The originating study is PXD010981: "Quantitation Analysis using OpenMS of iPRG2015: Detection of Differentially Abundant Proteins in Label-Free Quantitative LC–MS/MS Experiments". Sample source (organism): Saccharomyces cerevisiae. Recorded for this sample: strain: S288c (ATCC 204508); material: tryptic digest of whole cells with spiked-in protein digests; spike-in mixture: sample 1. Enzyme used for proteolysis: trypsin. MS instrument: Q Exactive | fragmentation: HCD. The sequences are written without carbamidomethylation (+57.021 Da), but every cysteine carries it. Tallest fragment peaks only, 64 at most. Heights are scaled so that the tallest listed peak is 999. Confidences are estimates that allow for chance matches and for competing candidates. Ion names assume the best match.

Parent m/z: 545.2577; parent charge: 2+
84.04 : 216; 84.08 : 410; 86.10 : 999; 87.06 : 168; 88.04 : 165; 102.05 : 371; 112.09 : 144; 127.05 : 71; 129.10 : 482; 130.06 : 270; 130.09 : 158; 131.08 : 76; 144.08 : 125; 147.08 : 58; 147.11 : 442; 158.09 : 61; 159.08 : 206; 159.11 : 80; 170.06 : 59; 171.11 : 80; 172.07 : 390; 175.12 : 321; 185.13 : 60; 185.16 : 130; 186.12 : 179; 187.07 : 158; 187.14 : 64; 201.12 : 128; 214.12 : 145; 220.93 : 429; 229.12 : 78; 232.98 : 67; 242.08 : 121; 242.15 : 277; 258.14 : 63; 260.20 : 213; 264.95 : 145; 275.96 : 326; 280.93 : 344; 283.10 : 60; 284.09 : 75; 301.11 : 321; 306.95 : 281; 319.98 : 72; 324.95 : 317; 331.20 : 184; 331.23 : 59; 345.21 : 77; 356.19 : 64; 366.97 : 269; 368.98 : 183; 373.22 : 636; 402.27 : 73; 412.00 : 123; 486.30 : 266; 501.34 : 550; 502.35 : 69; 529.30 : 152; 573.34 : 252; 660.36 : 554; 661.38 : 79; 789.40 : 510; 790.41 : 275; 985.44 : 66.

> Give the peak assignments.
y(1) +R (175.12), y(3) +PT (373.22), y(4) +L (486.30), y(5) +S (573.34), y(6) +S (660.36), y(7) +E (789.40), b(2) +NG (172.07), b(3) +E (301.11), y(1)-NH3 (158.09), y(3)-NH3 (356.19), b(3)-H2O (283.10), b(3)-NH3 (284.09), a(1) (87.06), a(2) (144.08), immonium E-H2O (84.04), immonium L/I (86.10), immonium E (102.05), immonium R-NH3 (112.09)

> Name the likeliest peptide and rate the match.
NGEESSLPTR [strong]